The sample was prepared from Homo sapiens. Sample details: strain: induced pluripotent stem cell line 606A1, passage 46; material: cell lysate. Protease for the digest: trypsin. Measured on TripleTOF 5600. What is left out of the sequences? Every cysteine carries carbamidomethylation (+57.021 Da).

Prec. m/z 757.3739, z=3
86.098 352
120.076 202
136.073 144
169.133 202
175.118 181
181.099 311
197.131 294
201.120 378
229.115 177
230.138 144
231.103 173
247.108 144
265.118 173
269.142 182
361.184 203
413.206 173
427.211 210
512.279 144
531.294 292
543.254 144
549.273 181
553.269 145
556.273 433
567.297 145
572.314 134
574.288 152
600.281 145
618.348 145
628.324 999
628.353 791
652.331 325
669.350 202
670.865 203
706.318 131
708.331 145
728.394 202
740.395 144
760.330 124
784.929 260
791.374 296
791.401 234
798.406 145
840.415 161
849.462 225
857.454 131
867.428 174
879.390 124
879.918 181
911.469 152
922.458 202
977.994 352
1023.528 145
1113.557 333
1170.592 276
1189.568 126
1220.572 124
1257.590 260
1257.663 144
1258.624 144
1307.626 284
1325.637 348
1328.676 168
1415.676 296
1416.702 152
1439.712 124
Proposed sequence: DSIPVTELSASGPFESHDLLR (very likely)
Elemental formula: C99H156N26O35
Monoisotopic mass: 2269.1226 Da
Precursor error: -10.0 ppm
Precursor neutral mass: 2269.100 Da
Order not fixed by the main ion series: D1-I3, T6-L8, A10-S11, P13-E15, S16-L20
What each peak is: 86.098 is Imm-L/I, 175.118 is y1, 413.206 is b4, 512.279 is b5, 652.331 is y18+++, 740.395 is y6, 977.994 is y18++, 1113.557 is y9, 1170.592 is y10, 1328.676 is y12, 1415.676 is y13